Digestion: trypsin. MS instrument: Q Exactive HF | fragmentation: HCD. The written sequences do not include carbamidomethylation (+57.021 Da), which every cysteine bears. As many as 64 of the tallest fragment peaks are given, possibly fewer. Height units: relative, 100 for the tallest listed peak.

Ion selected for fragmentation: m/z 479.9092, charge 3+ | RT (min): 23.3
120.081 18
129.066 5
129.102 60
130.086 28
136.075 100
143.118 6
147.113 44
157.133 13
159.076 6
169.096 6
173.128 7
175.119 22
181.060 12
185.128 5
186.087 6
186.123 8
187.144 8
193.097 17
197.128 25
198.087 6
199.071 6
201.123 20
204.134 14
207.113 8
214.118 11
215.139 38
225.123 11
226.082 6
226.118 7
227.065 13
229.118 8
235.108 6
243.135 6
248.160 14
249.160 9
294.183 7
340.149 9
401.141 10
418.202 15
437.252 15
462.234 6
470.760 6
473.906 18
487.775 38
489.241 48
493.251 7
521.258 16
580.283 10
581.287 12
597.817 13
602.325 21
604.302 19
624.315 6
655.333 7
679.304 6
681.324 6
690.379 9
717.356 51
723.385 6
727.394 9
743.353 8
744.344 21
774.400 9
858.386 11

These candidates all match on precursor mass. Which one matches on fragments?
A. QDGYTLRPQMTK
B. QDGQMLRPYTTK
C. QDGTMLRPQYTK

Which one? A, QDGYTLRPQMTK.

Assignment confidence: high
Explained peaks:
m/z 147.113: y1
m/z 248.160: y2
m/z 437.252: y7(2+)
m/z 487.775: y8(2+)
m/z 597.817: y10(2+)
m/z 655.333: y11(2+)
m/z 129.102: y1-H2O
m/z 130.086: y1-NH3
m/z 226.082: b2-H2O
m/z 227.065: b2-NH3
m/z 521.258: b9-H2O(2+)
m/z 473.906: precursor-H2O(3+)
m/z 136.075: imm(Y)